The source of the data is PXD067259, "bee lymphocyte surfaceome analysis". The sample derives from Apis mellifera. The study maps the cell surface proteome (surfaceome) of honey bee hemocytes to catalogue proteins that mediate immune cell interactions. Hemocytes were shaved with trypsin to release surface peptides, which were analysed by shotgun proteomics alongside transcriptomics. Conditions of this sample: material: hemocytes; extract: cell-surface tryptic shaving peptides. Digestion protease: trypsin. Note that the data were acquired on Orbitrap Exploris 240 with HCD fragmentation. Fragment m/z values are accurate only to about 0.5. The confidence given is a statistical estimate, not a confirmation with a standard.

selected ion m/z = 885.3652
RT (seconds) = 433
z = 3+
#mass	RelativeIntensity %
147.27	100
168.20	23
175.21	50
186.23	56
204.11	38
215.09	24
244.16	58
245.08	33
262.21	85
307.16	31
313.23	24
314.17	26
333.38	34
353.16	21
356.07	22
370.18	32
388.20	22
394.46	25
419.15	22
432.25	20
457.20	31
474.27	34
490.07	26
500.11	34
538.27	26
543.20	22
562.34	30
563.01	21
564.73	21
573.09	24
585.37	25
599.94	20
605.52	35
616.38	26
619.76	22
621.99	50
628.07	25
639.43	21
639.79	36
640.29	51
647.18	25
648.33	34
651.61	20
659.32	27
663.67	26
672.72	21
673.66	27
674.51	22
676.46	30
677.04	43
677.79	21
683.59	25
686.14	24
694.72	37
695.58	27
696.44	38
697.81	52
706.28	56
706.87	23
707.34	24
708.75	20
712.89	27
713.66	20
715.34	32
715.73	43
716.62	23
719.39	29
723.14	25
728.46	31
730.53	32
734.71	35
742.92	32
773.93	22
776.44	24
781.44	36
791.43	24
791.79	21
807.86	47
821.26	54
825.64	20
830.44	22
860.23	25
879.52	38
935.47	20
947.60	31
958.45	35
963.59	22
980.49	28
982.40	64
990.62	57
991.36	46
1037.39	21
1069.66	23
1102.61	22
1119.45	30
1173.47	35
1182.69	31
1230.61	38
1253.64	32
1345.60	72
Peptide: SSDQSGLSSSASSENGSQHDSNQDSR
Estimated probability: 99%
Modified residues: none; Chemical formula: C98H156N36O51; Calculated mass: 2653.0720 Da; Bond coverage: 10 of 25; Protein: YY1-associated factor 2 (LOC724913, A0A7M7SRB6); Position in protein: 138-163; Measured neutral mass: 2653.074 Da
Ion assignments:
147.27  a2
175.21  y1 or b2
262.21  y2
562.34  b6
706.28  y6
712.89  b15++
821.26  y7
860.23  y16++
879.52  precursor-H2O+++
958.45  y8
990.62  y19++
1119.45  y22++
1173.47  y10
1230.61  y11